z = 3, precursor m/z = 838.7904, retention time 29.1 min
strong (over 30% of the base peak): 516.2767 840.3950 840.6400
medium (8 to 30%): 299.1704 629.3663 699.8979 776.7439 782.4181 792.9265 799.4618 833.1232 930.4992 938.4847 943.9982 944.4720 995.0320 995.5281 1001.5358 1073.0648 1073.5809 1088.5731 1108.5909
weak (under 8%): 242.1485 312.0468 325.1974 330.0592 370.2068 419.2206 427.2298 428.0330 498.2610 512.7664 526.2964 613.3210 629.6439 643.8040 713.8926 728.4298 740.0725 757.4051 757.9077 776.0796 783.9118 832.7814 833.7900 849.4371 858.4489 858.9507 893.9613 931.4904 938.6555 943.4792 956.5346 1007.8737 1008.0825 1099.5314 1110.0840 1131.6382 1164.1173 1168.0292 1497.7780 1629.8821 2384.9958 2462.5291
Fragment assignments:
y5: 419.2206
y6 +P: 516.2767
y7 +L: 629.3663
y8 +V: 728.4298
y9 +A: 799.4618
y10 +M: 930.4992
y11 +A: 1001.5358
y12 +S: 1088.5731
y13++ +H: 613.3210
y19++: 938.4847
y20++ +I: 995.0320
y22++ +GV: 1073.0648
y23++ +A: 1108.5909
b3 +GLQ: 299.1704
b4 +A: 370.2068
b5 +G: 427.2298
b6 +V: 526.2964
b11: 1131.6382
b14++ +TGH: 713.8926
b15++ +S: 757.4051
b16++ +A: 792.9265
b17++ +M: 858.4489
b18++ +A: 893.9613
y6-H2O: 498.2610
y24-NH3++: 1164.1173
b16-H2O++: 783.9118
b17-H2O++: 849.4371
precursor-H2O+++: 832.7814
precursor-NH3+++: 833.1232
LQ internal: 242.1485
b15++ 13C: 757.9077
b17++ 13C: 858.9507
y20++ 13C: 995.5281
Potential peptides:
* GLQAGVIHELLTGHSAMAVLPTGGGK, 99%
Chemical formula: C110H184N32O33S | Precursor mass error: +2.8 ppm | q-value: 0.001 | From protein: DNA helicase RecQ (CCNA_03578, A0A0H3CDG4) | Residues: 28-53 | Taxon: Caulobacter vibrioides | Measured neutral mass: 2513.349 Da | Order taken from the database: G1-Q3, H8-L11, T12-G13, T22-K26

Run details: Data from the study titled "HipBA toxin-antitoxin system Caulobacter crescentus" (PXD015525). The sample comes from Caulobacter vibrioides NA1000. Conditions of this sample: strain: NA1000; material: cells; genotype: wild type; time: exponential phase; medium: PYE; extract: SCX fraction, IMAC phosphopeptide enrichment. Protease for the digest: trypsin. Tandem mass spectra were obtained on Q Exactive by means of HCD fragmentation.